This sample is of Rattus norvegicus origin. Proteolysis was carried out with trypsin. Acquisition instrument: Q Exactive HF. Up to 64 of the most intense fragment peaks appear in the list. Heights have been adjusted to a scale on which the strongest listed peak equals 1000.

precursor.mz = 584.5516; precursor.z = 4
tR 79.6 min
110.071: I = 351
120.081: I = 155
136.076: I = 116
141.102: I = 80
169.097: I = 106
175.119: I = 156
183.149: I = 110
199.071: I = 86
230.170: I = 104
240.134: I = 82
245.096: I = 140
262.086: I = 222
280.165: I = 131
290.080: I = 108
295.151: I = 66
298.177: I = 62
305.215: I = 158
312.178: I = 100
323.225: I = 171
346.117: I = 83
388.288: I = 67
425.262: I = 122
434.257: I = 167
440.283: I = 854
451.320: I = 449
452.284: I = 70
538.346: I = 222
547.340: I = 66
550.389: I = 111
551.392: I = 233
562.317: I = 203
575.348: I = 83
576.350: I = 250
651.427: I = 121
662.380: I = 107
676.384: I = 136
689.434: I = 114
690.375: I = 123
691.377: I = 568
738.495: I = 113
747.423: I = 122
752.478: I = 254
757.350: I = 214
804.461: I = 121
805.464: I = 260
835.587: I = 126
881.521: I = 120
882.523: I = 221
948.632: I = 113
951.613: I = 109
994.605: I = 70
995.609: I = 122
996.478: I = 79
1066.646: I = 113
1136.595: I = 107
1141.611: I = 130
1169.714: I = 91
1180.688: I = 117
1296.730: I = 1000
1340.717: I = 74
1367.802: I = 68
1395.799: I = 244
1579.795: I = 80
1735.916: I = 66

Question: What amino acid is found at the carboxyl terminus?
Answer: Arginine, R.

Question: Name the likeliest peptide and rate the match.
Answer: [TMTpro]-C[Carbamidomethyl]EYPAAC[Carbamidomethyl]NALETLLIHR, 0.98

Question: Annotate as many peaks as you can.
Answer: [(175.119, "y1"), (312.178, "y2"), (425.262, "y3"), (538.346, "y4"), (651.427, "y5"), (752.478, "y6"), (881.521, "y7"), (994.605, "y8"), (757.350, "b3"), (996.478, "b6"), (295.151, "y2-NH3"), (110.071, "H immonium"), (136.076, "Y immonium"), (305.215, "intact tag")]

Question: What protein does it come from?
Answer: Delta-1-pyrroline-5-carboxylate synthase (Aldh18a1, A0A8I6AAN3), residues 606 to 622.

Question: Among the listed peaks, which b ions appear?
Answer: b3 and b6.